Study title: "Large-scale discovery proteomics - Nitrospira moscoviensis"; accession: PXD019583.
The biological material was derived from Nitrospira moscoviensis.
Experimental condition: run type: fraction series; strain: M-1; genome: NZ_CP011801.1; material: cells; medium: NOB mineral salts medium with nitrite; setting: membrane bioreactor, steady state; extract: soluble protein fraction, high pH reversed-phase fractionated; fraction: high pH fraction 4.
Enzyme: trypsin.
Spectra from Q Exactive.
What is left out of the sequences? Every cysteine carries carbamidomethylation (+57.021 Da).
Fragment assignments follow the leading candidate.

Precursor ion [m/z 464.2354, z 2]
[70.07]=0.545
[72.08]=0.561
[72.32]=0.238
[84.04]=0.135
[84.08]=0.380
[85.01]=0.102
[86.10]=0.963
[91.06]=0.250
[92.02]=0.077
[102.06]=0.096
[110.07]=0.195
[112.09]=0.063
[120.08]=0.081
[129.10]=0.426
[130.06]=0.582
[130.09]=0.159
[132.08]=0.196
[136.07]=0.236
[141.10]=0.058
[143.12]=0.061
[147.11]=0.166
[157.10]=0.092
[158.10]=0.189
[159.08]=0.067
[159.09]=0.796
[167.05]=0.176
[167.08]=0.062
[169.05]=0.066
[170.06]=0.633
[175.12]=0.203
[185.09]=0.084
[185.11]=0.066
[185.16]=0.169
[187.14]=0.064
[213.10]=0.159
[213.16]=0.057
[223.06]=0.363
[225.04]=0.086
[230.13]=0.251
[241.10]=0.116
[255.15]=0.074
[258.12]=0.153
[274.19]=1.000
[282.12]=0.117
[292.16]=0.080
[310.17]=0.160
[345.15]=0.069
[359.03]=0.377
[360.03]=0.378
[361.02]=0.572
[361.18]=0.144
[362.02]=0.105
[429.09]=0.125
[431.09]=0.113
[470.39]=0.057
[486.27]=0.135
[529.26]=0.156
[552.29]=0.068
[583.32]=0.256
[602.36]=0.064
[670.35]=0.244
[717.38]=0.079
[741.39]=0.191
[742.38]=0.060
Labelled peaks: 175.12: y1 +R, 274.19: y2 +V, 486.27: y4 +PD, 583.32: y5 +P, 292.16: y5²⁺, 670.35: y6 +S, 741.39: y7 +A, 258.12: b2 +WA, 345.15: b3 +S, 230.13: a2, 70.07: imm P, 72.08: imm V, 112.09: imm R-NH3, 159.09: imm W
First choice: WASPPDVR
Estimated confidence: almost certain, 99%
Next best: none close
PTMs: none; Precursor error: -5.1 ppm; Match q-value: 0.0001